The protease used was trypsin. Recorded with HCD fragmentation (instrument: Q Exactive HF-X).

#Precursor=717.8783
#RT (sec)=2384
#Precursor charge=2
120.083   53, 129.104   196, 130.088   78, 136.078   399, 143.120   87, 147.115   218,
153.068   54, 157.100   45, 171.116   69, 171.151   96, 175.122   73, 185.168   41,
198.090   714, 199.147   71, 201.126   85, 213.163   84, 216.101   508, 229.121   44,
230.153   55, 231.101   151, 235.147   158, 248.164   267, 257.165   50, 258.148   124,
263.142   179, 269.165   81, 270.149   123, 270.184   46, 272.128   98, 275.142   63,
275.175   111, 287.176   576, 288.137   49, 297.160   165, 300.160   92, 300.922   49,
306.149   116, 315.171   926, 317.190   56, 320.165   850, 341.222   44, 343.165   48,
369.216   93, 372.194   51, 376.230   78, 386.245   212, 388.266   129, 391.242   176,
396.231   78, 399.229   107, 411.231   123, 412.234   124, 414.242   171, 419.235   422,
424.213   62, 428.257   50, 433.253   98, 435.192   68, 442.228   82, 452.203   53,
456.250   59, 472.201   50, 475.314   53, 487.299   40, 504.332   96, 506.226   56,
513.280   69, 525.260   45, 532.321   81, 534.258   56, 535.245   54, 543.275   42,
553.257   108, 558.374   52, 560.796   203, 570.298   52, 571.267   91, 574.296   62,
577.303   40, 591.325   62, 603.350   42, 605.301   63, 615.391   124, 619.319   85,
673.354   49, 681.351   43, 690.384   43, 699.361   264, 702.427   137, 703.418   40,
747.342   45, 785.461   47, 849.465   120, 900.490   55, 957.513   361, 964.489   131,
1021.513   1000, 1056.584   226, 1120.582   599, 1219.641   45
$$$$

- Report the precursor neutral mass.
  1433.742 Da, obtained as 2 × (m/z − 1.00728).

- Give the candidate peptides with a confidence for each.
  GSAVVGDM(ox)SGGLLQK - 99%

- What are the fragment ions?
  y1-H2O 129.104; y1-NH3 130.088; y1 147.115; b3-H2O 198.090; b3 216.101; y2-H2O 257.165; y2-NH3 258.148; AVV internal 270.184; VGD internal 272.128; y2 275.175; a4 287.176; b4-H2O 297.160; b4 315.171; GGLL internal 341.222; a5 386.245; b5-H2O 396.231; b5 414.242; y5 558.374; y11++ 560.796; y6 615.391; y7 702.427; y8-CH4SO 785.461; y8 849.465; y9-CH4SO 900.490; y10-CH4SO 957.513; y9 964.489; y10 1021.513; y11-CH4SO 1056.584; y11 1120.582; y12 1219.641

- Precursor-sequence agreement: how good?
  theoretical_mz=717.8665; error=+16.4 ppm.